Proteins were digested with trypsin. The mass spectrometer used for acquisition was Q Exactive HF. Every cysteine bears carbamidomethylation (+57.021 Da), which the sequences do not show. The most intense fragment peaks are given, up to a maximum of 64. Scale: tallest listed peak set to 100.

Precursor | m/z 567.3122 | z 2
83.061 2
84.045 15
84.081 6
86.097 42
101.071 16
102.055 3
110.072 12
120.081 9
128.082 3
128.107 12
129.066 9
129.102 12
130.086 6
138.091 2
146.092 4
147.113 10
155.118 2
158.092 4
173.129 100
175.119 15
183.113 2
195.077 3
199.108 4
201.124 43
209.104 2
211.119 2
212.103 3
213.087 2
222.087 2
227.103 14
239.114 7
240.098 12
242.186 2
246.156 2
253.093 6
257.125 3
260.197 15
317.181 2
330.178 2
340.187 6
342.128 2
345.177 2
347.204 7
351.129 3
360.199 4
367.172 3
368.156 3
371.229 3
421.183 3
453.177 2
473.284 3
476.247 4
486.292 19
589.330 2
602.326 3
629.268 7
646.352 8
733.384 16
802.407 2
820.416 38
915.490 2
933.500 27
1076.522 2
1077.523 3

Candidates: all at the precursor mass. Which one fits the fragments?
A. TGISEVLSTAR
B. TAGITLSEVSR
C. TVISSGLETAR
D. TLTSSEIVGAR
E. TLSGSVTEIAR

Candidate C: TVISSGLETAR.

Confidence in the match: 99%
Assigned peaks:
| m/z | ion |
|---|---|
| 175.119 | y1 |
| 246.156 | y2 |
| 347.204 | y3 |
| 476.247 | y4 |
| 589.330 | y5 |
| 646.352 | y6 |
| 733.384 | y7 |
| 820.416 | y8 |
| 933.500 | y9 |
| 201.124 | b2 |
| 158.092 | y1-NH3 |
| 330.178 | y3-NH3 |
| 802.407 | y8-H2O |
| 915.490 | y9-H2O |
| 183.113 | b2-H2O |
| 173.129 | a2 |
| 345.177 | internal-ISSG |
| 84.045 | E-H2O immonium |
| 86.097 | L/I immonium |
| 102.055 | E immonium |